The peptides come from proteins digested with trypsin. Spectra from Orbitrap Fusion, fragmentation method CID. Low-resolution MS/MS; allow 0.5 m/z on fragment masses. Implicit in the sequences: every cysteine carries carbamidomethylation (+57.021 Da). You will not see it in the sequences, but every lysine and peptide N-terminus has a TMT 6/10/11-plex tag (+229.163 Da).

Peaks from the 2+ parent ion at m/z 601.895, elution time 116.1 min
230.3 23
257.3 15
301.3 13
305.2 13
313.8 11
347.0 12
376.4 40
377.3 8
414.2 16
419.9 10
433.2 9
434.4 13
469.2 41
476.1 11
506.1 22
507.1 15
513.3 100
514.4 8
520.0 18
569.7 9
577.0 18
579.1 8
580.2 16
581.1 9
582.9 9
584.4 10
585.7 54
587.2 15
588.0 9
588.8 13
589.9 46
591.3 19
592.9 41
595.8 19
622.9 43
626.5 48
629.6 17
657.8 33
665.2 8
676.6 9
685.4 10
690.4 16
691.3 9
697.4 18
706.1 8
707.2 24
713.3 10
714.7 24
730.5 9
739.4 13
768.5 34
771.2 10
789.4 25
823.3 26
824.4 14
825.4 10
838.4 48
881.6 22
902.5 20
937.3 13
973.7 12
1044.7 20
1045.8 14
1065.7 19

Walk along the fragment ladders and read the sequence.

The precursor ion at m/z 601.895 carries charge 2+, so its neutral mass is 1201.775 Da.

From the C-terminus, the y series, with water plus one proton (19.018) as its origin:
y? 506.1: +487.1 = an unassigned stretch
y? 690.4: +184.3 = a gap that fits A + L/I, or P + S (order open)
y? 789.4: +99.0 = V
y? 902.5: +113.1 = L/I
The whole peptide (MH+) lies 300.3 above the last y ion, matching A with the terminal +229.16

We read the b series from the N-terminus, starting from a proton (1.007):
b1 301.3: +300.3 = A with the terminal +229.16
b2 414.2: +112.9 = L/I
b3 513.3: +99.1 = V
b4 626.5: +113.2 = L/I
b5 697.4: +70.9 = A
b6 768.5: +71.1 = A
b7 881.6: +113.1 = L/I
Last b ion to whole peptide (MH+, less water): 303.2 = a gap that fits F + R, or M(+15.99) + R (order open)

So far the sequence reads ALVLAAL(303.2 Da), with masses in place of the unread parts. L = Leu or Ile.

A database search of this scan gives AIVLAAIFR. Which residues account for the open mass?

Gap 303.2 -> FR (303.170)
Peptide mass: 1201.775 Da (calculated).

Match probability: 0.99
Fragment ions: b3 = 513.3; b4 = 626.5; prec-18^2+ = 592.9; b6 = 768.5; y7 = 789.4; b7 = 881.6; y4 = 506.1; y8 = 902.5; b5 = 697.4; y6 = 690.4; b2 = 414.2; b1 = 301.3; y6 iso1 = 691.3; b3 iso1 = 514.4